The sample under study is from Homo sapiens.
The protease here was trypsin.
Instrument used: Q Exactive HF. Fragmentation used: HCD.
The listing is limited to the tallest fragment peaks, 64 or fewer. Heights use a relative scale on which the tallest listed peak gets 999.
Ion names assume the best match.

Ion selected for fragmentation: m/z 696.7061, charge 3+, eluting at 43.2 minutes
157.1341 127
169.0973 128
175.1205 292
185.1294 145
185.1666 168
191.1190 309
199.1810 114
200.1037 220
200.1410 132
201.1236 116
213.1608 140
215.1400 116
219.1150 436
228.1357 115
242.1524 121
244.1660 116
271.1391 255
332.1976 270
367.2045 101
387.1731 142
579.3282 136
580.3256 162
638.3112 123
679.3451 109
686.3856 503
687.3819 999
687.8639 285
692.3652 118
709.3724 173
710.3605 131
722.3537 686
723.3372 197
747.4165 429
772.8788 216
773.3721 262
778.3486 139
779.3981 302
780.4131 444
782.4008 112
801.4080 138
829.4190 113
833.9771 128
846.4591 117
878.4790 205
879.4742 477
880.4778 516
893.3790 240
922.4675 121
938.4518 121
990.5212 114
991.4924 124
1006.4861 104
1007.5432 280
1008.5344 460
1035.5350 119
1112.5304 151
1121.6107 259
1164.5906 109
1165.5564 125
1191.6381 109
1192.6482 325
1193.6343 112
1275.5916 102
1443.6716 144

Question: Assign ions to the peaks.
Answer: 722.3537 -> y13++, 686.3856 -> y6, 219.1150 -> b2, 191.1190 -> a2, 175.1205 -> y1, 332.1976 -> b3, 772.8788 -> y14++, 1112.5304 -> y10, 1443.6716 -> y13, 801.4080 -> y7, 638.3112 -> y11++, 938.4518 -> y8, 829.4190 -> y15++, 1275.5916 -> y11

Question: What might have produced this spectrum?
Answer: AFIVLTPAYSSHDPEALTR
Confidence: 99%

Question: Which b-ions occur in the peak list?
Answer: b2 and b3.